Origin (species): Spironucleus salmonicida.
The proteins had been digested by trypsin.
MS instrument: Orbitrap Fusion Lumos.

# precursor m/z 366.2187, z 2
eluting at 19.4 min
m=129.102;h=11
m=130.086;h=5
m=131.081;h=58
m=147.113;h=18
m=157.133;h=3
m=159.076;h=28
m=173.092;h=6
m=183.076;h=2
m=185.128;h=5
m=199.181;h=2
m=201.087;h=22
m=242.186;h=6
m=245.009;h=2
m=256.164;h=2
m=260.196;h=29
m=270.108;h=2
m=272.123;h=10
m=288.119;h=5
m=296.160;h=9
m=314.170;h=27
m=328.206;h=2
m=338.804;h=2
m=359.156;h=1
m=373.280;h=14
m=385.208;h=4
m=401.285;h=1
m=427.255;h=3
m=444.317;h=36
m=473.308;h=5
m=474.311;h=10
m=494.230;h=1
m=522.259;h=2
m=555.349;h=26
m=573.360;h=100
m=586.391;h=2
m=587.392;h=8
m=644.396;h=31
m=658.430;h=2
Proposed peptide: SAEALLK
Assignment confidence: very strong, 99%
PTMs: none
Molecular formula: C32H58N8O11
Calculated monoisotopic mass: 730.4225 Da
Cleavages seen: 6 of 6
Source protein: PCI domain-containing protein (SS50377_13750, V6LPL0)
Location: 85-91
Organism: Spironucleus salmonicida
Observed mass: 730.423 Da
Order not fixed by the main ion series: none
Ions assigned:
m=129.102;h=11 = y1-H2O+
m=130.086;h=5 = y1-NH3+
m=131.081;h=58 = a2+
m=147.113;h=18 = y1+
m=157.133;h=3 = int(AL-CO)
m=159.076;h=28 = b2+
m=173.092;h=6 = int(AE-CO)
m=183.076;h=2 = int(AE-H2O)
m=185.128;h=5 = int(AL)
m=199.181;h=2 = n/a
m=201.087;h=22 = int(AE)
m=242.186;h=6 = y2-H2O+
m=245.009;h=2 = n/a
m=256.164;h=2 = n/a
m=260.196;h=29 = y2+
m=270.108;h=2 = b3-H2O+
m=272.123;h=10 = int(AEA)
m=288.119;h=5 = b3+
m=296.160;h=9 = int(EAL-H2O)
m=314.170;h=27 = int(EAL)
m=328.206;h=2 = n/a
m=338.804;h=2 = n/a
m=359.156;h=1 = b4+
m=373.280;h=14 = y3+
m=385.208;h=4 = int(AEAL)
m=401.285;h=1 = n/a
m=427.255;h=3 = int(EALL)
m=444.317;h=36 = y4+
m=473.308;h=5 = n/a
m=474.311;h=10 = n/a
m=494.230;h=1 = n/a
m=522.259;h=2 = n/a
m=555.349;h=26 = y5-H2O+
m=573.360;h=100 = y5+
m=586.391;h=2 = n/a
m=587.392;h=8 = n/a
m=644.396;h=31 = y6+
m=658.430;h=2 = n/a